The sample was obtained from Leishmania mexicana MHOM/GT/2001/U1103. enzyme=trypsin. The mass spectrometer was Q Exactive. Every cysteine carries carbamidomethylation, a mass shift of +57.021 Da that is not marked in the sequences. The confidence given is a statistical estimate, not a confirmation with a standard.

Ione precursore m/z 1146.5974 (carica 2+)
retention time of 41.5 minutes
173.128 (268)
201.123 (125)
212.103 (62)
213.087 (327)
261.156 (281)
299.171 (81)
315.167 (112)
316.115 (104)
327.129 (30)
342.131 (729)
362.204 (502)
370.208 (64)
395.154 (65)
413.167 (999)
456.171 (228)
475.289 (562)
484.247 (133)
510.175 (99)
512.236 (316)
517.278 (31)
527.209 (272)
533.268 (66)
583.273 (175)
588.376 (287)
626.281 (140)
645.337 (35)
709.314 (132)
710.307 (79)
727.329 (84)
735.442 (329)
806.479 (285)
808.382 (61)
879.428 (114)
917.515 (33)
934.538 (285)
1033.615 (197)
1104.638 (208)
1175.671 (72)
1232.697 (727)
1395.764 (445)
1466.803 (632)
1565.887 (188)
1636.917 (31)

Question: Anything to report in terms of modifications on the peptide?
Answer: No, none.

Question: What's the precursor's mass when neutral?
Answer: The calculation (m/z − 1.00728) × 2 returns 2291.180 Da.

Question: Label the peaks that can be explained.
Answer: 173.128 -> a2, 201.123 -> b2, 212.103 -> internal NP, 213.087 -> internal PD, 261.156 -> y3, 299.171 -> internal AVQ, 315.167 -> b3, 316.115 -> internal DEA, 327.129 -> internal NPD, 342.131 -> internal PDE, 362.204 -> y4, 370.208 -> internal AAVQ, 413.167 -> internal PDEA, 456.171 -> internal NPDE, 475.289 -> y5, 512.236 -> internal PDEAV, 583.273 -> internal PDEAVA, 588.376 -> y6, 709.314 -> b7-H2O, 710.307 -> b7-NH3, 727.329 -> b7, 735.442 -> y7, 806.479 -> y8, 808.382 -> b8-H2O, 879.428 -> b9-H2O, 917.515 -> y9-NH3, 934.538 -> y9, 1033.615 -> y10, 1104.638 -> y11, 1175.671 -> y12, 1232.697 -> y13, 1395.764 -> y14, 1466.803 -> y15, 1565.887 -> y16, 1636.917 -> y17

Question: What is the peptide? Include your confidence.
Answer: SINPDEAVAYGAAVQAFILTGGK
Reliability: confident, 99%

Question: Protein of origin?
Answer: Heat shock 70 kDa protein (LMXM_28_2770, E9B099), residues 365 to 387 (not unique: other genes encoding it, 1).

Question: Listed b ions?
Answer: b2, b3 and b7.

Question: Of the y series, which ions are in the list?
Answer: y3, y4, y5, y6, y7, y8, y9, y10, y11, y12, y13, y14, y15, y16 and y17.